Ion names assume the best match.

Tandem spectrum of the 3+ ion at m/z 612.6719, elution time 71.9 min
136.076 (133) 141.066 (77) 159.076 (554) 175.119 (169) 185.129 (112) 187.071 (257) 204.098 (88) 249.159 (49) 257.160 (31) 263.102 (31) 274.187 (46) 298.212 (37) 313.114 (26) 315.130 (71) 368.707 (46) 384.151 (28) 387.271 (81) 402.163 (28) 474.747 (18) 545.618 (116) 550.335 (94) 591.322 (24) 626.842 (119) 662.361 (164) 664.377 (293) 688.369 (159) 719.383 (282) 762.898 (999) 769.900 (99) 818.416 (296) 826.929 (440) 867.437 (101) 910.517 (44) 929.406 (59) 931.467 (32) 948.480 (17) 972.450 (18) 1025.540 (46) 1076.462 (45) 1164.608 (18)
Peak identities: 136.08 immonium Y; 175.12 y1+; 185.13 b2+; 298.21 b3+; 368.71 y5++; 474.75 y7++; 688.37 y12++; 719.38 y5-NH3+; 769.90 y13++; 931.47 y7-NH3+; 948.48 y7+
Candidate: LALYGLGSIPDERLYR
Estimated probability: 0.90
Elemental formula: C84H134N22O24; Calculated mass: 1834.9941 Da; Precursor error: -0.1 ppm; Share of listed intensity explained: 21%; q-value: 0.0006; Organism: Mus musculus
Probable co-eluting peptide: DAQSNAARDFVNYLVR (3+, m/z 613.64): 187.07 b2+; 274.19 y2+; 315.13 b3+; 387.27 y3+; 402.16 b4+; 550.34 y4+; 664.38 y5+; 910.52 y7+; 929.41 b9+; 1025.54 y8+

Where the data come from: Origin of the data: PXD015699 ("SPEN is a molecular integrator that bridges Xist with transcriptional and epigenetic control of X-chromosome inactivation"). The sample derives from Mus musculus. Conditions of this sample: material: nuclear extract; extract: GFP-trap immunoprecipitate. The proteins underwent trypsin digestion. The mass spectrometer used was Q Exactive HF-X, with HCD as the fragmentation method.